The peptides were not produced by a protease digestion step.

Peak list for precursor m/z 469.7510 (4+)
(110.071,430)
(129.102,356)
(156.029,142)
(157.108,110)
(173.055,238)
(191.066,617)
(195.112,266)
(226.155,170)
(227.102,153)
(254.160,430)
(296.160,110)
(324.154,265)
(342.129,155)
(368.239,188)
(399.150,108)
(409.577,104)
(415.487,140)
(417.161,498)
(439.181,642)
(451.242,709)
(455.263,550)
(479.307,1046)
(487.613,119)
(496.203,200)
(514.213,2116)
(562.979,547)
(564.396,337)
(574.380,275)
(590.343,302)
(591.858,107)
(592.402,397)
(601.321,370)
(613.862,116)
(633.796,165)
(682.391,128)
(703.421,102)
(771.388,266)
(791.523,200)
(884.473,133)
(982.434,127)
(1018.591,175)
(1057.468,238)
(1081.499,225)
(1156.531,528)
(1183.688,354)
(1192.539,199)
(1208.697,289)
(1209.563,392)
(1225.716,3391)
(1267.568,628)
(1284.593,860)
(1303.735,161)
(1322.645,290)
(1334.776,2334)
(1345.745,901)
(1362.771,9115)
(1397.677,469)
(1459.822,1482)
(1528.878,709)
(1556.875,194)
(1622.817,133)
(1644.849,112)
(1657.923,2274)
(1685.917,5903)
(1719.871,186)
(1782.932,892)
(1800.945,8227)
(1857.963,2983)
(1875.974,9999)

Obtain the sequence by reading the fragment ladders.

Charge 4+ and m/z 469.7510 put the neutral mass of the precursor at 1874.975 Da.

y series, read from the C-terminus, beginning at water plus a proton (19.018):
y2 191.066: +172.048 = possibly D + G (order not shown)
y4 417.161: +226.095 = possibly E + P (order not shown)
y5 514.213: +97.052 = P
y(n) 1057.468: +543.255 = a gap, left open
y(n) 1156.531: +99.063 = V
y(n) 1284.593: +128.062 = Q
y(n) 1397.677: +113.084 = L/I
y(n) 1622.817: +225.140 = possibly K + P (order not shown)
y(n) 1719.871: +97.054 = P
Last y ion to whole peptide (MH+): 156.11 = R

The b ladder begins at 1.007 (a proton) and is read from the N-terminus:
b2 254.160: +253.153 = possibly P + R (order not shown)
b4 479.307: +225.147 = possibly K + P (order not shown)
b(n) 1225.716: +746.409 = a gap, left open
b(n) 1362.771: +137.055 = H
b(n) 1459.822: +97.051 = P
b(n) 1556.875: +97.053 = P
b(n) 1685.917: +129.042 = E
b(n) 1800.945: +115.028 = D
MH+ less water exceeds the last b ion by 57.03, corresponding to G

From b 1225.716, y 1057.468 and the neutral mass: 406.19 = a gap, left open

From these steps alone: RP<225.147>LQV<406.19>HPPEDG. Leu and Ile weigh the same, so both are written L.

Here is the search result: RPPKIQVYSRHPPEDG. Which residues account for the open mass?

225.147 = PK (calculated 225.148)
406.19 = YSR (calculated 406.196)
Total: 1874.975 Da calculated, 1874.975 Da from the precursor.

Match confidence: strong
Peak annotations: 191.066 [y2], 417.161 [y4], 514.213 [y5], 1057.468 [y9], 1156.531 [y10], 1284.593 [y11], 1397.677 [y12], 1622.817 [y14], 1719.871 [y15], 254.160 [b2], 479.307 [b4], 1225.716 [b10], 1362.771 [b11], 1459.822 [b12], 1556.875 [b13], 1685.917 [b14], 1800.945 [b15], 173.055 [y2-H2O], 399.150 [y4-H2O], 496.203 [y5-H2O], 1267.568 [y11-NH3], 633.796 [y11-H2O++], 574.380 [b5-H2O], 703.421 [b6-NH3], 1208.697 [b10-NH3], 1345.745 [b11-NH3], 1782.932 [b15-H2O], 1334.776 [a11], 1528.878 [a13], 1657.923 [a14], 1875.974 [parent], 195.112 [internal PP], 226.155 [internal PK], 227.102 [internal PE], 324.154 [internal PPE], 342.129 [internal PED], 439.181 [internal PPED], 110.071 [imm(H)]